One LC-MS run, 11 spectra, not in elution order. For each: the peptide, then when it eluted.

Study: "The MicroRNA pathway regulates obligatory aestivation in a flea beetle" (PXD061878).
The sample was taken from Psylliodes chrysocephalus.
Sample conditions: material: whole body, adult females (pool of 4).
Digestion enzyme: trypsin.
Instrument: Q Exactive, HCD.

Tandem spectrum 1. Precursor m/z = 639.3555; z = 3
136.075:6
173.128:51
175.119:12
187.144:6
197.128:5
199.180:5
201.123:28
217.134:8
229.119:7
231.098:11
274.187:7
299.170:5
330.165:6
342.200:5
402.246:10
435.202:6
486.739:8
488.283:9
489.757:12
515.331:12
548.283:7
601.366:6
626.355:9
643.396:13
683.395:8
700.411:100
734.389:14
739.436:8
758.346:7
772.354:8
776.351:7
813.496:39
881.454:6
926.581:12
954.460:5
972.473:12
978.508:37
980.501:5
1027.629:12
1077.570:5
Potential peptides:
1. TVEMSDLLTLLGQLQVR [very strong]
Ion assignments: 175.119 y1, 274.187 y2, 402.246 y3, 515.331 y4, 643.396 y5, 700.411 y6, 813.496 y7, 926.581 y8, 1027.629 y9, 201.123 b2, 330.165 b3, 776.351 b7, 342.200 y6-NH3++, 758.346 b7-H2O, 972.473 b9-H2O, 173.128 a2, 299.170 int(LGQ)
Probably co-isolated: LDLAVNLVVPFSVIMER/3 at m/z 639.03, with 229.119 b2, 435.202 y3, 626.355 b6, 734.389 y6, 739.436 b7, 881.454 y7, 978.508 y8
RT: 89.9 min

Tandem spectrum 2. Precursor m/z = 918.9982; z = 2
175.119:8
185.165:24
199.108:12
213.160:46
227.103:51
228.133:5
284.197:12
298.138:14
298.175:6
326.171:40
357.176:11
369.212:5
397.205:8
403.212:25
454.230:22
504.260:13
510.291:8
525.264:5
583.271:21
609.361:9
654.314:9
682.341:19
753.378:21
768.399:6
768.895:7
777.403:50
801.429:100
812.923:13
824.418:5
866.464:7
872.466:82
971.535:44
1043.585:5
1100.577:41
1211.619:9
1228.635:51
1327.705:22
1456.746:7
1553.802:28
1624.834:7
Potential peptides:
1. VLAPEVQEVAPSLTPMR [very strong]
Ion assignments: 175.119 y1, 403.212 y3, 504.260 y4, 801.429 y7, 872.466 y8, 971.535 y9, 1100.577 y10, 1228.635 y11, 1327.705 y12, 1456.746 y13, 1553.802 y14, 777.403 y14++, 1624.834 y15, 812.923 y15++, 213.160 b2, 284.197 b3, 510.291 b5, 609.361 b6, 866.464 b8, 1211.619 y11-NH3, 768.399 y14-H2O++, 768.895 y14-NH3++, 185.165 a2, 199.108 int(TP), 227.103 int(PE), 228.133 int(VQ), 298.138 int(APE), 298.175 int(PSL), 326.171 int(PEV), 357.176 int(EVQ), 369.212 int(APSL), 397.205 int(APEV), 454.230 int(PEVQ), 583.271 int(PEVQE), 682.341 int(PEVQEV)
RT: 58.9 min

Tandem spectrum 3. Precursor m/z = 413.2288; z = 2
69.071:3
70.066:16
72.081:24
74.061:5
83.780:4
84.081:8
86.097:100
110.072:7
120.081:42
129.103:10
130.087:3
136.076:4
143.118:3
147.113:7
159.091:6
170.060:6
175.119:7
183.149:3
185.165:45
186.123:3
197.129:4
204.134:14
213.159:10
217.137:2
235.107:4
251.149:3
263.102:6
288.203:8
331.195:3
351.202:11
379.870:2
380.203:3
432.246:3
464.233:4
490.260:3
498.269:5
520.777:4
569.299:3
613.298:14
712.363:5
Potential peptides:
1. IVDFFGK [very strong]
Ion assignments: 147.113 y1, 204.134 y2, 351.202 y3, 498.269 y4, 613.298 y5, 712.363 y6, 213.159 b2, 129.103 y1-H2O, 130.087 y1-NH3, 186.123 y2-H2O, 185.165 a2, 235.107 int(DF-CO), 263.102 int(DF), 72.081 imm(V), 84.081 imm(K-NH3), 86.097 imm(L/I), 120.081 imm(F)
RT: 41.6 min

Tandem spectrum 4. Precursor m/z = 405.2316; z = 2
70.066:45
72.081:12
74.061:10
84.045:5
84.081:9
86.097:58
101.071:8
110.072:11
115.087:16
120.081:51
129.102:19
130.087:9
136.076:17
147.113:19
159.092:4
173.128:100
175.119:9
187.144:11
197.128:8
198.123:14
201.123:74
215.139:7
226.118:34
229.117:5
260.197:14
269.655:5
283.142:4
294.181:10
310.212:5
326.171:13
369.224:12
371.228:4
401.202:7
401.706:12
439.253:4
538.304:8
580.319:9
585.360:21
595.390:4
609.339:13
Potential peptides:
1. TVAPFFK [strong]
Ion assignments: 147.113 y1, 294.181 y2, 538.304 y4, 269.655 y4++, 609.339 y5, 201.123 b2, 129.102 y1-H2O, 130.087 y1-NH3, 74.061 a1, 173.128 a2, 70.066 imm(P), 72.081 imm(V), 84.081 imm(K-NH3), 120.081 imm(F)
RT: 33.7 min

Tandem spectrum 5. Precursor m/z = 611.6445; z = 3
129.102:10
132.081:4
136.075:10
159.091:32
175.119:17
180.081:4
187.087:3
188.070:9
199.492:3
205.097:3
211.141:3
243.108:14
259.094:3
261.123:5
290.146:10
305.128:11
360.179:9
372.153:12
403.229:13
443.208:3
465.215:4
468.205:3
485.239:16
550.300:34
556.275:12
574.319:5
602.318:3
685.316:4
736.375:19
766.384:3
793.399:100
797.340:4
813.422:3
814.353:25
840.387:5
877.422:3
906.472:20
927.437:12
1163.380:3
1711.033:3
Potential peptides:
1. NQELAEELLGWFLDR [very strong]
Ion assignments: 175.119 y1, 290.146 y2, 403.229 y3, 550.300 y4, 736.375 y5, 793.399 y6, 906.472 y7, 243.108 b2, 372.153 b3, 485.239 b4, 556.275 b5, 685.316 b6, 814.353 b7, 927.437 b8, 360.179 y5-NH3++, 468.205 b4-NH3, 797.340 b7-NH3, 259.094 int(EE), 159.091 imm(W)
RT: 90.9 min

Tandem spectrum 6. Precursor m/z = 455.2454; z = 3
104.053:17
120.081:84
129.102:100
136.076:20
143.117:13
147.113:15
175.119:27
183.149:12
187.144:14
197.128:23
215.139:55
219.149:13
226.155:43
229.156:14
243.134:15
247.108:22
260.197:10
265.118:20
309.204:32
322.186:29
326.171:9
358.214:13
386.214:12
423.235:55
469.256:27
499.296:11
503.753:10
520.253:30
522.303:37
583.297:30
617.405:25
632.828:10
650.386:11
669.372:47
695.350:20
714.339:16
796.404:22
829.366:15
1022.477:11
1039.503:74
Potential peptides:
1. VPKPLDMNFFR [very strong]
Ion assignments: 175.119 y1, 322.186 y2, 469.256 y3, 583.297 y4, 714.339 y5, 829.366 y6, 1039.503 y8, 520.253 y8++, 632.828 y10++, 197.128 b2, 650.386 b6, 1022.477 y8-NH3, 326.171 int(PLD), 104.053 imm(M), 120.081 imm(F)
RT: 47.9 min

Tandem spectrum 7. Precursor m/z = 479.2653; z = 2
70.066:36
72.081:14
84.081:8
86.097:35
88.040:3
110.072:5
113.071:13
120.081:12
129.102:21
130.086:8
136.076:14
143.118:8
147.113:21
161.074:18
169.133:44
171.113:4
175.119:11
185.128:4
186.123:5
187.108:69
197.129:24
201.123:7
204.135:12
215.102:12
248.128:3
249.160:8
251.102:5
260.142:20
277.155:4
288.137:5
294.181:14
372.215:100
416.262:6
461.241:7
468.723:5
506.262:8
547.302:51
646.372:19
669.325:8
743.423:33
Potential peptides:
1. DVPVMQIR [very strong]
Ion assignments: 175.119 y1, 416.262 y3, 547.302 y4, 646.372 y5, 743.423 y6, 372.215 y6++, 215.102 b2, 88.040 a1, 187.108 a2, 169.133 int(VP-CO), 197.129 int(VP), 70.066 imm(P), 72.081 imm(V), 86.097 imm(L/I)
RT: 37.8 min

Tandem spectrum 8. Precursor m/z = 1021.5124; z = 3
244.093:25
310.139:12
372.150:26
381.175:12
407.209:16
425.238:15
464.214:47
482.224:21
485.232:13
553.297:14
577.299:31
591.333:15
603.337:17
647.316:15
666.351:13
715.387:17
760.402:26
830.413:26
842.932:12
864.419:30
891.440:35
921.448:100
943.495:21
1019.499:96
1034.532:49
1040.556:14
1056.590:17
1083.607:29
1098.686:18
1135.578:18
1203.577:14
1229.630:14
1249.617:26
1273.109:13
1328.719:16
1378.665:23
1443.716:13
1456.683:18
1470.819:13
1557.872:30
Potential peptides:
1. DRFDILMQPLVDQLENTLGGTDALMTR [very strong]
Ion assignments: 407.209 y3, 591.333 y5, 864.419 y8, 921.448 y9, 1034.532 y10, 1135.578 y11, 1249.617 y12, 1378.665 y13, 647.316 b5, 760.402 b6, 891.440 b7, 1019.499 b8, 1229.630 b10, 1328.719 b11, 1443.716 b12, 842.932 b14++, 244.093 int(DQ), 425.238 int(PLVD), 485.232 int(QLEN), 553.297 int(PLVDQ)
RT: 91.9 min

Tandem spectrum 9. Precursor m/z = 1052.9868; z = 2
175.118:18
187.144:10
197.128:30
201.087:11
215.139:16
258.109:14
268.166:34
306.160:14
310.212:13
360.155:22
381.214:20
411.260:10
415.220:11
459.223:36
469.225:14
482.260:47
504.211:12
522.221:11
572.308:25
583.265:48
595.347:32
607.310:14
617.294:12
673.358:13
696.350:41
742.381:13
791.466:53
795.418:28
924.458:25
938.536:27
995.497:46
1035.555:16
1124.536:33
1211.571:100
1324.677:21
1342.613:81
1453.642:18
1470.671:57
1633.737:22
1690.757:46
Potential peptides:
1. ITAEGYQMSEAEVINYMR [very strong]
Ion assignments: 175.118 y1, 306.160 y2, 469.225 y3, 583.265 y4, 696.350 y5, 795.418 y6, 924.458 y7, 995.497 y8, 1124.536 y9, 1211.571 y10, 1342.613 y11, 1470.671 y12, 1633.737 y13, 1690.757 y14, 215.139 b2, 415.220 b4, 1453.642 y12-NH3, 197.128 b2-H2O, 268.166 b3-H2O, 617.294 b6-H2O, 187.144 a2, 201.087 int(AE), 258.109 int(AEG)
RT: 60.2 min

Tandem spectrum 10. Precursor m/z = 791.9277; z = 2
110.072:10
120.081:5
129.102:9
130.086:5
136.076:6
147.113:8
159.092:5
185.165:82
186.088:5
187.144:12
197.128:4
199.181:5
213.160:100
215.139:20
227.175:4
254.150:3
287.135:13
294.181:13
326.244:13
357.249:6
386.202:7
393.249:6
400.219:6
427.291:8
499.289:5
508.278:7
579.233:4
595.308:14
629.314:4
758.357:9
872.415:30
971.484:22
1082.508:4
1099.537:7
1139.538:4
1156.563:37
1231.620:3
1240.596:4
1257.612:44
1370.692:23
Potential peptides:
1. VIITGQVNYSDVFK [very strong]
Ion assignments: 147.113 y1, 294.181 y2, 393.249 y3, 508.278 y4, 595.308 y5, 872.415 y7, 971.484 y8, 1099.537 y9, 1156.563 y10, 1257.612 y11, 629.314 y11++, 1370.692 y12, 213.160 b2, 326.244 b3, 427.291 b4, 129.102 y1-H2O, 130.086 y1-NH3, 1082.508 y9-NH3, 1139.538 y10-NH3, 185.165 a2, 186.088 int(GQ), 187.144 int(IT-CO), 197.128 int(IT-H2O), 199.181 int(II-CO), 215.139 int(IT), 227.175 int(II), 287.135 int(TGQ), 386.202 int(TGQV), 400.219 int(ITGQ), 120.081 imm(F), 136.076 imm(Y)
RT: 55.4 min

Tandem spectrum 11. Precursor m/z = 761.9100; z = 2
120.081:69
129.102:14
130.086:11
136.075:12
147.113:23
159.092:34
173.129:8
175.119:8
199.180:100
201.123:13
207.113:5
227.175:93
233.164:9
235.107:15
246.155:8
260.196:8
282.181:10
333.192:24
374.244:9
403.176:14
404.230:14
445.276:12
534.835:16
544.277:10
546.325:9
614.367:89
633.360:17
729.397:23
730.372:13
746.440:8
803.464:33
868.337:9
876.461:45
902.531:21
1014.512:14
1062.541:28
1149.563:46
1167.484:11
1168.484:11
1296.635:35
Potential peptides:
1. LLFSWFDPLAWK [very strong]
Ion assignments: 147.113 y1, 333.192 y2, 404.230 y3, 614.367 y5, 729.397 y6, 876.461 y7, 1062.541 y8, 1149.563 y9, 1296.635 y10, 227.175 b2, 374.244 b3, 129.102 y1-H2O, 130.086 y1-NH3, 199.180 a2, 207.113 int(FS-CO), 235.107 int(FS), 282.181 int(PLA), 120.081 imm(F), 159.092 imm(W)
RT: 88.8 min